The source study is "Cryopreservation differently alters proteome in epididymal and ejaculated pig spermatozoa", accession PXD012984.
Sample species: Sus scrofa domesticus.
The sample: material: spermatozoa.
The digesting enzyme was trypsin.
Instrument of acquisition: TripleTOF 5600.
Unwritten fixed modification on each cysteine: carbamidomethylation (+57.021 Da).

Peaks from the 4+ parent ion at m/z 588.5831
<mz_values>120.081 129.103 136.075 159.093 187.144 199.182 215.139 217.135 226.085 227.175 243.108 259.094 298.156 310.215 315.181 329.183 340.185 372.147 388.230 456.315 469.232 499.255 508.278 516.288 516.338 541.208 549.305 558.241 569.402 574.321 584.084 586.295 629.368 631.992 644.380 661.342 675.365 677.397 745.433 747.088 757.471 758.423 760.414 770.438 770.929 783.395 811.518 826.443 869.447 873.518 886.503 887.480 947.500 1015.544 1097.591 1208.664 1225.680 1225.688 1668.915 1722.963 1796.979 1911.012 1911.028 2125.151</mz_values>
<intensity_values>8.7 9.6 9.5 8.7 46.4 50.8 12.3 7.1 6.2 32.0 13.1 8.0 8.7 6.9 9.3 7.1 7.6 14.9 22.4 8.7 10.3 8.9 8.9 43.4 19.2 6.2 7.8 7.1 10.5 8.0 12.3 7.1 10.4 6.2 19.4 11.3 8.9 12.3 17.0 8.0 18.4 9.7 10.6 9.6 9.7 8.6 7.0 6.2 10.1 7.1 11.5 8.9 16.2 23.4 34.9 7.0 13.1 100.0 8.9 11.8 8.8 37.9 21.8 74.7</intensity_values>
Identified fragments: none
Suggested sequence: no reliable match
Precursor neutral mass: 2350.303 Da